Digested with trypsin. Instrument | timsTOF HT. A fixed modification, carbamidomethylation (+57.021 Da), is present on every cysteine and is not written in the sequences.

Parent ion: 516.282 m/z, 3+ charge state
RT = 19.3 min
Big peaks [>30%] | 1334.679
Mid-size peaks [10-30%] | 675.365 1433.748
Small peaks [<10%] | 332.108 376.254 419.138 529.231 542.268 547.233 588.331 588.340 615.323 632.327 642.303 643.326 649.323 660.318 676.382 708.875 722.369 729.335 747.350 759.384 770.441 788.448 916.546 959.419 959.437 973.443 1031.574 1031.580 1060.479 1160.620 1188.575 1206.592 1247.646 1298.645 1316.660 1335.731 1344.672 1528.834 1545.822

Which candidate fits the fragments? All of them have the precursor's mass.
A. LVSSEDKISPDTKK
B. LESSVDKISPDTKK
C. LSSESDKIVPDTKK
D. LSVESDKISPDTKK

Pick A, LVSSEDKISPDTKK. Matched ions (b and y): 11 for A, 8 for B, 4 for C and 9 for D.

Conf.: firm, 99%
Peak annotations:
y3+ +TKK	376.254
y5+ +PD	588.331
y6+ +S	675.365
y7+ +I	788.448
y8+ +K	916.546
y9+ +D	1031.574
y10+ +E	1160.620
y11+ +S	1247.646
y12+ +S	1334.679
y13+ +V	1433.748
b7+	759.384
y7-H2O+	770.441
y11-H2O++	615.323
y12-H2O+	1316.660
y13-NH3++	708.875
int(SED)	332.108
int(SSED)	419.138